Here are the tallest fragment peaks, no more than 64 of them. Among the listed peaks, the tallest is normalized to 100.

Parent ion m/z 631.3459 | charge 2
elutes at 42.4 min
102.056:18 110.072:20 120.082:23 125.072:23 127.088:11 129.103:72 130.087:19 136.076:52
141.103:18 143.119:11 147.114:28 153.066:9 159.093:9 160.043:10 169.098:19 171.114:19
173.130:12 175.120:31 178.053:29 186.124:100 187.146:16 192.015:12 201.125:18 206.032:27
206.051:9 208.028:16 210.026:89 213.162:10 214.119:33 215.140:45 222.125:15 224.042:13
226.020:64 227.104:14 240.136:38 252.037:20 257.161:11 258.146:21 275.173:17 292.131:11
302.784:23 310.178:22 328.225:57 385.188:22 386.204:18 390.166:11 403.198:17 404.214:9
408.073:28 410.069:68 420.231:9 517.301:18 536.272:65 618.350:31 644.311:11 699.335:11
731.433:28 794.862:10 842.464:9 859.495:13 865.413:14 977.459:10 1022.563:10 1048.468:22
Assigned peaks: y1 (147.114), y2 (275.173), y3 (404.214), y4 (517.301), y5 (618.350), y6 (731.433), y7 (859.495), y8 (1022.563), b2 (240.136), b3 (403.198), y1-18 (129.103), y1-17 (130.087), y2-18 (257.161), y2-17 (258.146), y3-18 (386.204), y7-17 (842.464), b2-18 (222.125), b3-18 (385.188), internal LTL (328.225), imm E (102.056), imm Y (136.076)
Hits:
* (-17.03)-QKYQLTLEQK [99%]
PTMs: cyclisation to pyroglutamate on the N-terminus
Precursor error: +4.6 ppm
Intensity explained: 33%
Neutral mass: 1260.677 Da

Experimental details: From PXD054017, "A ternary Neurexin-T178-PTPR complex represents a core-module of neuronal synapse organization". Species in the dataset: Mus musculus and Rattus norvegicus. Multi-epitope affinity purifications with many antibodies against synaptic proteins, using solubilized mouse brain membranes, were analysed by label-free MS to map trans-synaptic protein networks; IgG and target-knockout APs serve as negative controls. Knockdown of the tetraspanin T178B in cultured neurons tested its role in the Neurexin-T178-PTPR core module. Digested with trypsin. Peptides were fragmented with HCD.